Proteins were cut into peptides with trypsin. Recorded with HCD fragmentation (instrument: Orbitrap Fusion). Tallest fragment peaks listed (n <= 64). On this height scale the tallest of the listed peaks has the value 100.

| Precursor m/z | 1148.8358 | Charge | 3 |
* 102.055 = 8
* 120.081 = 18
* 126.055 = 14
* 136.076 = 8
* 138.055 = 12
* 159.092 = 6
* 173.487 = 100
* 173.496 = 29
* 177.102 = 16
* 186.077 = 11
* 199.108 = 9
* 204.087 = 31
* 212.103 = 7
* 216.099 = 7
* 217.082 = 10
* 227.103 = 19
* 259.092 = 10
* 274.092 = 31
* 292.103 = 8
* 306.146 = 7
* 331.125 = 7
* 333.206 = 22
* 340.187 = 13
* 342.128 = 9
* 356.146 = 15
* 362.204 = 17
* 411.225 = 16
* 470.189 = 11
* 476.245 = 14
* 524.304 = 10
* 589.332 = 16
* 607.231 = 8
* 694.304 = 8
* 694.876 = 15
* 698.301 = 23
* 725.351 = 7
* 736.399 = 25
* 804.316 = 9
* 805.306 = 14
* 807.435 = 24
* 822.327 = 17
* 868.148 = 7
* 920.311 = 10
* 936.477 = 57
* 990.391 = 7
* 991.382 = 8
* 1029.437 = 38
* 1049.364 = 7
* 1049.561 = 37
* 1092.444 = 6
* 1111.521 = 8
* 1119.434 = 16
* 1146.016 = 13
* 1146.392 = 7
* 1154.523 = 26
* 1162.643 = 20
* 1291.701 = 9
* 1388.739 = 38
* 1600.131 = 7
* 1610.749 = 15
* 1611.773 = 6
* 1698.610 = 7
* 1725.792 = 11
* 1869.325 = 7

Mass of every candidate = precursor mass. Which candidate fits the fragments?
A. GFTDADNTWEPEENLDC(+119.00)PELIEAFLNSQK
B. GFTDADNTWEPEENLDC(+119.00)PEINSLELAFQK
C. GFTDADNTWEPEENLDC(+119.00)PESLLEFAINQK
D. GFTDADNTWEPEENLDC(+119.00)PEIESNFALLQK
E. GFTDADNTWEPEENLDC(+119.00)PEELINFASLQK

Candidate A. Count of matched b and y ions: 17 for A, 11 for B, 10 for C, 11 for D and 11 for E.

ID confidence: 0.90
Assigned peaks: 102.055: imm. E, 120.081: imm. F, 159.092: imm. W, 177.102: a2, 199.108: int EP-CO, 216.099: int NT, 217.082: int TD, 227.103: int EP, 259.092: int EE, 306.146: b3, 331.125: int DNT, 340.187: int PEL, 356.146: int EPE, 362.204: y3, 470.189: int PEEN, 476.245: y4, 589.332: y5, 607.231: b6, 694.876: y12++, 698.301: int PEENLD, 736.399: y6, 804.316: b8-H2O, 805.306: b8-NH3, 807.435: y7, 822.327: b8, 936.477: y8, 990.391: b9-H2O, 991.382: b9-NH3, 1049.561: y9, 1119.434: b10-H2O, 1146.016: y19-NH3++, 1154.523: y19++, 1162.643: y10, 1291.701: y11, 1388.739: y12, 1610.749: y13, 1725.792: y14